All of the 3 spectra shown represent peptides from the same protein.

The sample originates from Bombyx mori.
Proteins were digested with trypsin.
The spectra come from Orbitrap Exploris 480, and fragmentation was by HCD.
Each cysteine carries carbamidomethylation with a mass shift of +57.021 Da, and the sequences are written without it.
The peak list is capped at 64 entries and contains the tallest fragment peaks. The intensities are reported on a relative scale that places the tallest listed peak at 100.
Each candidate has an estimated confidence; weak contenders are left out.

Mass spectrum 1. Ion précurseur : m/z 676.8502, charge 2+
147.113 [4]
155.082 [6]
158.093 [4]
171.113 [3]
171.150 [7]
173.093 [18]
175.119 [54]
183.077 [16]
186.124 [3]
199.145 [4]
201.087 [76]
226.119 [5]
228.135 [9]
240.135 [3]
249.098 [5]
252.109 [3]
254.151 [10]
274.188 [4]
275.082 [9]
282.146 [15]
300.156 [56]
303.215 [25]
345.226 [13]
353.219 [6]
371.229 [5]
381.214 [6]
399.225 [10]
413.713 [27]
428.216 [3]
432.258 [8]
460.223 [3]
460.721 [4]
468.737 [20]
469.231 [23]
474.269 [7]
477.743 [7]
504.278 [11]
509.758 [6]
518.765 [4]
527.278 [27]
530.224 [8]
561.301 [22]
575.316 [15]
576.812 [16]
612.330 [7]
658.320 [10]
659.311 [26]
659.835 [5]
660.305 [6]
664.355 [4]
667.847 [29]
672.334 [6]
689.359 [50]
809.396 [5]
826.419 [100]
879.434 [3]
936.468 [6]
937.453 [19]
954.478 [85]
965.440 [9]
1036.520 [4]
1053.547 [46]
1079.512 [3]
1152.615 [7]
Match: EAVVQHNTEAVR, probability 99%
Fragment ions:
147.113 [4] (?)
155.082 [6] (?)
158.093 [4] (y1-NH3)
171.113 [3] (internal AV)
171.150 [7] (internal VV-CO)
173.093 [18] (a2)
175.119 [54] (y1)
183.077 [16] (b2-H2O)
186.124 [3] (?)
199.145 [4] (internal VV)
201.087 [76] (b2)
226.119 [5] (?)
228.135 [9] (internal VQ)
240.135 [3] (?)
249.098 [5] (?)
252.109 [3] (internal HN)
254.151 [10] (?)
274.188 [4] (y2)
275.082 [9] (?)
282.146 [15] (b3-H2O)
300.156 [56] (b3)
303.215 [25] (?)
345.226 [13] (y3)
353.219 [6] (?)
371.229 [5] (a4)
381.214 [6] (b4-H2O)
399.225 [10] (b4)
413.713 [27] (y7^2)
428.216 [3] (?)
432.258 [8] (?)
460.223 [3] (?)
460.721 [4] (?)
468.737 [20] (y8-H2O^2)
469.231 [23] (y8-NH3^2)
474.269 [7] (y4)
477.743 [7] (y8^2)
504.278 [11] (?)
509.758 [6] (?)
518.765 [4] (y9-NH3^2)
527.278 [27] (?)
530.224 [8] (?)
561.301 [22] (?)
575.316 [15] (y5)
576.812 [16] (y10^2)
612.330 [7] (y11^2)
658.320 [10] (?)
659.311 [26] (?)
659.835 [5] (?)
660.305 [6] (?)
664.355 [4] (?)
667.847 [29] (precursor-H2O^2)
672.334 [6] (y6-NH3)
689.359 [50] (y6)
809.396 [5] (y7-NH3)
826.419 [100] (y7)
879.434 [3] (b8)
936.468 [6] (y8-H2O)
937.453 [19] (y8-NH3)
954.478 [85] (y8)
965.440 [9] (?)
1036.520 [4] (y9-NH3)
1053.547 [46] (y9)
1079.512 [3] (b10)
1152.615 [7] (y10)

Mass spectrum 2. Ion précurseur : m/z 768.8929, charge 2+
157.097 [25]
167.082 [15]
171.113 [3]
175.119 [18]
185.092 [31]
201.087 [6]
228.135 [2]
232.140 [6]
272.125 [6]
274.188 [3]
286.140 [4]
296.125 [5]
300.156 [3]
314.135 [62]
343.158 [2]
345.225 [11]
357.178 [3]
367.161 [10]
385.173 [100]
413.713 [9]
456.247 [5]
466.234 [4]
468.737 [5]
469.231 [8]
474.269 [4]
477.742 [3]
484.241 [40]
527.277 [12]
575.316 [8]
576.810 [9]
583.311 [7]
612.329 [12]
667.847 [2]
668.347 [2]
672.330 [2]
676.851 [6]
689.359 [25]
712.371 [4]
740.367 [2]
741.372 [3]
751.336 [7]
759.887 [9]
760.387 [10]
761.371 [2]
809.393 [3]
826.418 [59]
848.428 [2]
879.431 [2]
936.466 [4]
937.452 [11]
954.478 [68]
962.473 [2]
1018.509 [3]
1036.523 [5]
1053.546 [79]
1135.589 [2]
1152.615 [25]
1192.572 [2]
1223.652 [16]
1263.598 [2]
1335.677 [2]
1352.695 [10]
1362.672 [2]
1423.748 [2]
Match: (ac)-AAEAVVQHNTEAVR, probability 85%
Fragment ions:
157.097 [25] (a2)
167.082 [15] (b2-H2O)
171.113 [3] (internal AV)
175.119 [18] (y1)
185.092 [31] (b2)
201.087 [6] (internal AE)
228.135 [2] (internal VQ)
232.140 [6] (?)
272.125 [6] (internal AEA)
274.188 [3] (y2)
286.140 [4] (a3)
296.125 [5] (b3-H2O)
300.156 [3] (internal EAV)
314.135 [62] (b3)
343.158 [2] (?)
345.225 [11] (y3)
357.178 [3] (a4)
367.161 [10] (b4-H2O)
385.173 [100] (b4)
413.713 [9] (y7^2)
456.247 [5] (a5)
466.234 [4] (b5-H2O)
468.737 [5] (y8-H2O^2)
469.231 [8] (y8-NH3^2)
474.269 [4] (y4)
477.742 [3] (y8^2)
484.241 [40] (b5)
527.277 [12] (y9^2)
575.316 [8] (y5)
576.810 [9] (y10^2)
583.311 [7] (b6)
612.329 [12] (y11^2)
667.847 [2] (y12-H2O^2)
668.347 [2] (y12-H2O^2 M+1)
672.330 [2] (y6-NH3)
676.851 [6] (y12^2)
689.359 [25] (y6)
712.371 [4] (y13^2)
740.367 [2] (?)
741.372 [3] (?)
751.336 [7] (?)
759.887 [9] (precursor-H2O^2)
760.387 [10] (precursor-NH3^2)
761.371 [2] (?)
809.393 [3] (y7-NH3)
826.418 [59] (y7)
848.428 [2] (b8)
879.431 [2] (?)
936.466 [4] (y8-H2O)
937.452 [11] (y8-NH3)
954.478 [68] (y8)
962.473 [2] (b9)
1018.509 [3] (?)
1036.523 [5] (y9-NH3)
1053.546 [79] (y9)
1135.589 [2] (y10-NH3)
1152.615 [25] (y10)
1192.572 [2] (b11)
1223.652 [16] (y11)
1263.598 [2] (b12)
1335.677 [2] (y12-NH3)
1352.695 [10] (y12)
1362.672 [2] (b13)
1423.748 [2] (?)

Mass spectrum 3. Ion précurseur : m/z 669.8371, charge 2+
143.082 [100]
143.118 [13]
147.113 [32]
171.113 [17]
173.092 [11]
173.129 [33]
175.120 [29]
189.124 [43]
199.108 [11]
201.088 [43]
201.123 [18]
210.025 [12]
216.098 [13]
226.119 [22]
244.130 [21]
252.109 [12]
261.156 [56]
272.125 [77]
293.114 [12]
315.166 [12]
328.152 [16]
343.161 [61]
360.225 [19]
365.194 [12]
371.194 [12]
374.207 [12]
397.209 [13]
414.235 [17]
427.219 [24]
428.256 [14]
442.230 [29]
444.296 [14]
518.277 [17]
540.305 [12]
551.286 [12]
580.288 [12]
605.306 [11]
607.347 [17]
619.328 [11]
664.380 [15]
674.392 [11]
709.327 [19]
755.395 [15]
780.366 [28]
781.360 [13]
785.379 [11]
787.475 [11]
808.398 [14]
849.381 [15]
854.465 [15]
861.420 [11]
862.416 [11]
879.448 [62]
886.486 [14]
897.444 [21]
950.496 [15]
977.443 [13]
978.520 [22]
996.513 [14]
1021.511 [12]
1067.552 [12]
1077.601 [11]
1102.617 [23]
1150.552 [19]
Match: AAEAVVQHNTEAV, probability 99%
Fragment ions:
143.082 [100] (b2)
143.118 [13] (?)
147.113 [32] (?)
171.113 [17] (y2-H2O)
173.092 [11] (?)
173.129 [33] (?)
175.120 [29] (?)
189.124 [43] (y2)
199.108 [11] (?)
201.088 [43] (?)
201.123 [18] (?)
210.025 [12] (?)
216.098 [13] (?)
226.119 [22] (?)
244.130 [21] (a3)
252.109 [12] (?)
261.156 [56] (?)
272.125 [77] (b3)
293.114 [12] (?)
315.166 [12] (a4)
328.152 [16] (?)
343.161 [61] (b4)
360.225 [19] (?)
365.194 [12] (internal VQH)
371.194 [12] (internal AEAV)
374.207 [12] (?)
397.209 [13] (?)
414.235 [17] (a5)
427.219 [24] (?)
428.256 [14] (?)
442.230 [29] (b5)
444.296 [14] (?)
518.277 [17] (?)
540.305 [12] (?)
551.286 [12] (?)
580.288 [12] (?)
605.306 [11] (?)
607.347 [17] (?)
619.328 [11] (?)
664.380 [15] (?)
674.392 [11] (?)
709.327 [19] (?)
755.395 [15] (?)
780.366 [28] (y7-H2O)
781.360 [13] (?)
785.379 [11] (?)
787.475 [11] (?)
808.398 [14] (?)
849.381 [15] (?)
854.465 [15] (?)
861.420 [11] (?)
862.416 [11] (?)
879.448 [62] (?)
886.486 [14] (?)
897.444 [21] (y8)
950.496 [15] (?)
977.443 [13] (?)
978.520 [22] (?)
996.513 [14] (y9)
1021.511 [12] (b10)
1067.552 [12] (y10)
1077.601 [11] (?)
1102.617 [23] (?)
1150.552 [19] (b11)

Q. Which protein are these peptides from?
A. Putative cuticle protein (BmorCPH4, C0H6G0).

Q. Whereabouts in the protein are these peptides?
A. AAEAVVQHNTEAV (57-69), AAEAVVQHNTEAVR (57-70), EAVVQHNTEAVR (59-70).

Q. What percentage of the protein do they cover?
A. The sequence coverage is 14 of 156 residues, equal to 9%.